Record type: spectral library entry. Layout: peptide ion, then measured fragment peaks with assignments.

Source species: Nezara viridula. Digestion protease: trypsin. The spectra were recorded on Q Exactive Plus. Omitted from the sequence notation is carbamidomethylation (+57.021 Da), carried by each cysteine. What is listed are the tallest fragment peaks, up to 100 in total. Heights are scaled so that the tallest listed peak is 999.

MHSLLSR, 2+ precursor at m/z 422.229
67.286 22
67.290 16
70.066 119
72.081 40
84.045 32
84.081 52
86.097 184 imm L/I
87.056 50
101.071 31
104.053 254 imm M
110.071 314 imm H
112.087 12 imm R-17
115.087 28
120.081 341
129.102 87
130.086 38
136.076 59
138.066 22
147.112 47
148.087 13
158.093 36 y(1)-17
166.061 229
175.119 120 y(1)
177.102 227
185.165 45
193.109 14
195.076 13
196.090 75
199.108 11
199.180 13
201.123 36 internal SL
205.097 41
207.113 12
221.103 51
225.098 46 internal HS
235.108 11
241.111 210 a(2)
245.124 49 y(2)-17
252.080 220
262.152 41 y(2)
269.106 837 b(2)
308.119 12
338.128 40 b(3)-18
346.208 12
347.702 302 y(6)-18^2
356.137 54 b(3)
356.708 547 y(6)^2
358.208 28 y(3)-17
361.699 22
371.241 13
375.235 65 y(3)
389.713 21
395.708 25
404.710 123
413.223 166 p-18^2
448.738 14
472.236 26
472.736 34
486.266 12
488.318 186 y(4)
506.254 26
509.273 19
557.341 70 y(5)-18
558.337 29
562.792 31
575.351 999 y(5)
580.310 25
585.332 27
633.319 42
712.408 121 y(6)
Confidence: very high, 99%

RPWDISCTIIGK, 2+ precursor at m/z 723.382
112.087 15 imm R-17
129.102 372 y(1)-18
130.086 112 y(1)-17
133.043 12 imm C(cam)
136.076 17
147.113 260 y(1)
157.108 83
171.112 10 internal IG
186.123 178 y(2)-18
187.107 37 y(2)-17
187.143 16 internal TI-28
204.134 999 y(2)
215.139 17 internal TI
217.138 15
254.159 36 b(2)
272.158 10
299.208 18 y(3)-18
317.218 552 y(3)
378.195 15 b(6)^2
403.698 34
430.303 52 y(4)
440.239 11 b(3)
449.204 37 b(7)-18^2
454.223 165
457.269 10
458.209 12 b(7)^2
463.229 155
485.733 13
486.223 16
494.738 16
499.729 81 b(8)-18^2
508.734 182 b(8)^2
531.348 17 y(5)
542.276 16
551.279 37
555.266 184 b(4)
565.277 48 b(9)^2
621.824 11 b(10)^2
668.346 70 b(5)
669.358 17
693.857 52
714.373 154 p-18^2
714.872 219 p-17^2
755.381 43 b(6)
778.408 13 y(7)
817.405 20
824.406 55
891.496 91 y(8)
915.416 61 b(7)
967.403 27
972.435 51
988.467 55 a(8)
998.447 146 b(8)-18
1006.532 13 y(9)
1016.459 428 b(8)
1046.630 83
1047.618 32
1085.513 60
1101.548 271 a(9)
1111.532 43 b(9)-18
1112.521 44 b(9)-17
1113.539 15
1129.544 687 b(9)
1131.529 14
1197.616 12
1214.639 231 a(10)
1224.625 15 b(10)-18
1242.629 470 b(10)
1244.614 39
1289.641 38 y(11)
1299.646 153 b(11)
1301.631 14
1317.654 72
Confidence: very high, 99%

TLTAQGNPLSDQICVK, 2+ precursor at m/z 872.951
129.102 16 y(1)-18
130.086 32 y(1)-17
145.097 37 internal TA-28
147.113 76 y(1)
169.097 18
173.092 65 internal TA
187.144 185 a(2)
190.118 34
197.127 13 b(2)-18
200.102 43 internal AQ
213.159 19
215.139 225 b(2)
246.180 53 y(2)
248.160 45
270.180 17
283.103 31
283.138 13
298.176 123 b(3)-18
300.130 34 internal QGN
301.153 75
316.186 141 b(3)
337.188 15
341.217 30
358.172 16 internal TAQG
361.245 63
369.213 153 b(4)-18
371.168 32 internal AQGN
387.223 33 b(4)
404.249 33
406.211 236 y(3)
410.167 16
413.204 16 internal PLSD
414.212 43
418.265 226
427.190 30
428.263 48
454.202 14
455.187 37
456.257 18
472.214 36
485.286 43
497.272 62 b(5)-18
513.282 106
515.278 62 b(5)
519.296 81 y(4)
523.246 16
527.295 35
530.277 62 y(9)^2
541.260 44 internal PLSDQ
554.290 43 b(6)-18
572.303 38 b(6)
581.345 18
596.319 42
598.371 98
604.344 100
624.308 18
626.365 107
641.326 48
647.352 106 y(5)
651.313 49
654.345 16 internal PLSDQI
661.365 328
668.335 60 b(7)-18
669.322 84 b(7)-17
670.832 20 y(12)-18^2
671.333 36
686.348 36 b(7)
699.420 27
709.398 46
715.357 41 y(13)^2
727.415 60
745.407 16
757.375 32 y(14)-17^2
762.378 130 y(6)
765.882 18 y(14)^2
774.450 32
814.385 14
838.480 19
849.412 232 y(7)
855.511 125
863.938 40 p-18^2
864.447 72 p-18^2+i
879.445 15
913.444 39
962.493 54 y(8)
1032.016 20
1041.533 32 y(9)-18
1059.549 999 y(9)
1173.588 165 y(10)
1195.094 17
1213.592 17 y(11)-17
1230.614 469 y(11)
1231.879 16
1334.636 16
1340.674 16
1341.643 112 y(12)-17
1358.671 151 y(12)
1429.706 90 y(13)
1430.687 56
1530.758 55 y(14)
Confidence: very high, 99%